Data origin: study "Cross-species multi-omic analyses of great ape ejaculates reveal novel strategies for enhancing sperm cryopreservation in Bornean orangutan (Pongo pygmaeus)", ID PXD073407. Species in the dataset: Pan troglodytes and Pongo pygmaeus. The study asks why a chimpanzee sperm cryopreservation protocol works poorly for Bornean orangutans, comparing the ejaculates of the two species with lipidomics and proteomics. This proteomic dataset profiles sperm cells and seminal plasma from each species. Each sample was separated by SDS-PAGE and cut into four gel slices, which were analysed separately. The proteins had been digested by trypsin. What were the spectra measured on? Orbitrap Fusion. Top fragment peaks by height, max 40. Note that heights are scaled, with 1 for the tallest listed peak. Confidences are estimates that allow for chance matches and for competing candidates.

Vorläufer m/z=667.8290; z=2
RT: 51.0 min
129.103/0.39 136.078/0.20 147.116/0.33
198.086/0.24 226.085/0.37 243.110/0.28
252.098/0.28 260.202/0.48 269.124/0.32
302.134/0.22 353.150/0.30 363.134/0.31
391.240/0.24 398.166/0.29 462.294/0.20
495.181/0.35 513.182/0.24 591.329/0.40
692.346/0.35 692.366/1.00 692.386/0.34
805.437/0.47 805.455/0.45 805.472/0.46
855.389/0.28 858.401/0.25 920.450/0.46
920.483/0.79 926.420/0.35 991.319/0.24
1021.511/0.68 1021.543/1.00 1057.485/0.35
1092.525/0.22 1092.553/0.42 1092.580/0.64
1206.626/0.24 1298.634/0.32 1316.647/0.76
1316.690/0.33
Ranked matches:
* QNATDITEAMLK (99%)
Mods: none
Molecular formula: C55H95N15O21S
Monoisotopic mass: 1333.6548 Da
Error: -8.5 ppm
Matched intensity: 48%
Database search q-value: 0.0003
Residues the ladder does not order: E8-A9
Fragment assignments: 692.366 (y6), 920.483 (y8), 1021.511 (y9), 260.202 (y2), 805.455 (y7), 1092.553 (y10), 591.329 (y5), 129.103 (y1-H2O), 226.085 (b2-NH3), 926.420 (b9-H2O), 1057.485 (b10-H2O), 147.116 (y1), 398.166 (b4-NH3), 243.110 (b2), 855.389 (b8-H2O), 391.240 (y3), 1206.626 (y11), 302.134 (int(TEA))